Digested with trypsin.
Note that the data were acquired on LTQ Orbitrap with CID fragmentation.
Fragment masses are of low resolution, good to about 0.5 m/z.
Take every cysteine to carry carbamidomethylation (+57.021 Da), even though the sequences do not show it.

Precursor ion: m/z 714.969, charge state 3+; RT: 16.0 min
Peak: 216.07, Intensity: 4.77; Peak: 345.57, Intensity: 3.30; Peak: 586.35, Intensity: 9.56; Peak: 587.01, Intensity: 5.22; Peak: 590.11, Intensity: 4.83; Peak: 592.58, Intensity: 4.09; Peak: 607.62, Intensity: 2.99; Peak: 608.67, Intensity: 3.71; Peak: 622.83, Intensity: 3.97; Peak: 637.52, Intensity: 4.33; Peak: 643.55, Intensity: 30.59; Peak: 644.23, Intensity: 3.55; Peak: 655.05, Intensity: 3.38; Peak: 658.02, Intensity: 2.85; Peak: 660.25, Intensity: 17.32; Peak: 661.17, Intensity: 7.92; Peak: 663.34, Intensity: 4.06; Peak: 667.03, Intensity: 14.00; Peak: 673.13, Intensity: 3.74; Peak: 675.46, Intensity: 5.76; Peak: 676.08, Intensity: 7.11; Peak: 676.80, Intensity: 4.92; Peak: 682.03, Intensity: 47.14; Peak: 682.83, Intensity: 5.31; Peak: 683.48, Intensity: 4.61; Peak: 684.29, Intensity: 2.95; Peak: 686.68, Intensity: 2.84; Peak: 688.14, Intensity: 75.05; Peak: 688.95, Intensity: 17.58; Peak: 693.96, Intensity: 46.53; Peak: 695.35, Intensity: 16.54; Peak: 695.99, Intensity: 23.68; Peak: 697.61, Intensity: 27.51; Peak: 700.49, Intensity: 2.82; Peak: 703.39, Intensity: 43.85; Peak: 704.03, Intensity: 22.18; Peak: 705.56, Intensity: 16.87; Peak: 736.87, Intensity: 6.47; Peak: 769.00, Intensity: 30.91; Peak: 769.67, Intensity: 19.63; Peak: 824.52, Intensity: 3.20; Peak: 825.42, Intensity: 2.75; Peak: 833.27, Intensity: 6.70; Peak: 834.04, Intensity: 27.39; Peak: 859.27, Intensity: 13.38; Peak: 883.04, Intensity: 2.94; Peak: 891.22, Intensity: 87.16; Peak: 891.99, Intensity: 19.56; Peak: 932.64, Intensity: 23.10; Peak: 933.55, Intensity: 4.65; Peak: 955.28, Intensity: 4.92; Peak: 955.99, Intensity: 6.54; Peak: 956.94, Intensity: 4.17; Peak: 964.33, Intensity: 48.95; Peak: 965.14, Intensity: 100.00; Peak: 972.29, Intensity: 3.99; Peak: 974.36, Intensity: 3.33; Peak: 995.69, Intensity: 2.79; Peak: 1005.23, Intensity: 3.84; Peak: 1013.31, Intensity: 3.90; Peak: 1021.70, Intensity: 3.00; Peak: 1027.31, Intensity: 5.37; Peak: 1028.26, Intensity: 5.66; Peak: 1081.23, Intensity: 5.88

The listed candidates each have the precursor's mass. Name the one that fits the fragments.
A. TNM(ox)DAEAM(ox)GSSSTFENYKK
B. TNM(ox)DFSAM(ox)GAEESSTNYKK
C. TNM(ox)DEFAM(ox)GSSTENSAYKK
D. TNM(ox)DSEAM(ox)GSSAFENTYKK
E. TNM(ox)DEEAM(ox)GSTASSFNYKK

TNM(ox)DEFAM(ox)GSSTENSAYKK, candidate C. Series b and y, matched ions: 6 for A, 7 for B, 13 for C, 6 for D and 8 for E.

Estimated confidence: confident
Matched peaks:
- b2, 216.07
- y11^2, 586.35
- y17^3, 643.55
- y12^2, 660.25
- y13^2, 695.35
- y14^2, 769.00
- y16^2, 891.22
- y17^2, 964.33
- b8, 972.29
- y18^2, 1021.70